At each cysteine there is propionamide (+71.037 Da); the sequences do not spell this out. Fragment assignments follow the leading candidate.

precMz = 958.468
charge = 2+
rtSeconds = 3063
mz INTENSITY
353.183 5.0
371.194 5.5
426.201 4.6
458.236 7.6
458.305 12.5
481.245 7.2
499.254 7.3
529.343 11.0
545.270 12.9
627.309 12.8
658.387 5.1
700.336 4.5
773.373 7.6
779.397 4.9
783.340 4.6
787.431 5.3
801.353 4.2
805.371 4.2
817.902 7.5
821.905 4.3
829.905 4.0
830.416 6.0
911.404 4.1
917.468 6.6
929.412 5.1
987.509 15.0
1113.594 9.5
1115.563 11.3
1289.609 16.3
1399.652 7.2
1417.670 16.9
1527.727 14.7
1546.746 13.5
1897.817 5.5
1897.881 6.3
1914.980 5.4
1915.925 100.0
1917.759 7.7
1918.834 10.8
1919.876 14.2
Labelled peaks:
b3-H2O 353.18
b3 371.19
y4 458.31
b4-H2O 481.25
b4 499.25
y5 529.34
b5 627.31
y6 658.39
y12-H2O 2+ 700.34
y13 2+ 773.37
b6-H2O 783.34
y7 787.43
b6 801.35
y14 2+ 829.91
b7-H2O 911.40
b7 929.41
y9 987.51
y10 1115.56
y11 1289.61
y12-H2O 1399.65
y12 1417.67
y13-H2O 1527.73
Candidates, best first:
#1 EQLQQCQAEEEAGLLR	99%
PTMs: only the fixed ones | Chemical formula: C78H130N24O30S | Calculated mass: 1914.9105 Da | Cleavages seen: 10 of 15 | Source protein: Serine/threonine-protein kinase TAO2 (TAOK2, Q9UL54) | Residues: 618-633 | Neutral mass: 1914.921 Da

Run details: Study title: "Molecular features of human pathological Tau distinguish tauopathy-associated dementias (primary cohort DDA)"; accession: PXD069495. The sample analysed here came from Homo sapiens. Sample conditions: material: cerebral cortex; clinical group: chronic traumatic encephalopathy; extract: sarkosyl-insoluble fraction. Proteins were cut into peptides with trypsin. The instrument used was timsTOF Pro.